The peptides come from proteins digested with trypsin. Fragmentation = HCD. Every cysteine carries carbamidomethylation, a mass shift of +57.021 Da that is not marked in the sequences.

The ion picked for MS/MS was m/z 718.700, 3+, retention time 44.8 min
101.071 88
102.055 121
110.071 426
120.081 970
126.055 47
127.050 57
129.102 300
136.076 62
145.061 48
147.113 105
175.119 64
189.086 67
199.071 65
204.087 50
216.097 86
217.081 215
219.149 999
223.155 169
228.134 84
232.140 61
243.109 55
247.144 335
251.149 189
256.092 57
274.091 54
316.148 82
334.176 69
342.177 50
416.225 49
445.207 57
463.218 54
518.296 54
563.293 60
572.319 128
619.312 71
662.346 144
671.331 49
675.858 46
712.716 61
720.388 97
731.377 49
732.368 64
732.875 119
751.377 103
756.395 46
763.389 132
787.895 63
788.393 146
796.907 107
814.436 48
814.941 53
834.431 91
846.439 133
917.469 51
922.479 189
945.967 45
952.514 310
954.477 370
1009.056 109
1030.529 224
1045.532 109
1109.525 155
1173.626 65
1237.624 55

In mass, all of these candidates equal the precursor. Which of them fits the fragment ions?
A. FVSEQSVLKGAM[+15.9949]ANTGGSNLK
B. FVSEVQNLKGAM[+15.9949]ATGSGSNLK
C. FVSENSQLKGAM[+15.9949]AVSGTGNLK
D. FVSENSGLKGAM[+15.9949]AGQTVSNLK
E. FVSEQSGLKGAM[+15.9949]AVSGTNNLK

Choice B (FVSEVQNLKGAM[+15.9949]ATGSGSNLK). Count the b and y ions that match: 7 for A, 18 for B, 6 for C, 6 for D and 6 for E.

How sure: 99%
Assigned peaks: a2 (219.149); imm(F) (120.081); y19 2+ (954.477); b2 (247.144); y1-H2O (129.102); int(SE) (217.081); y19-CH4SO 2+ (922.479); y12 (1109.525); y16-NH3 2+ (788.393); y7 (662.346); y17 2+ (846.439); y8 (763.389); imm(E) (102.055); y15 2+ (732.875); y12-CH4SO (1045.532); y16 2+ (796.907); y1 (147.113); y9 (834.431); imm(Q) (101.071); int(VQ) (228.134); int(VSE) (316.148); y13 2+ (619.312); b3 (334.176); int(SE-CO) (189.086); b11 (1173.626); int(SE-H2O) (199.071); y16-H2O 2+ (787.895); b4-H2O (445.207); int(GS-H2O) (127.050); y13 (1237.624); int(QN) (243.109); b4 (463.218); y5 (518.296); y17-CH4SO 2+ 13C (814.941); b8 (917.469); int(VQN) (342.177); int(GS) (145.061); y17-CH4SO 2+ (814.436); y14 2+ (675.858); y19-NH3 2+ (945.967)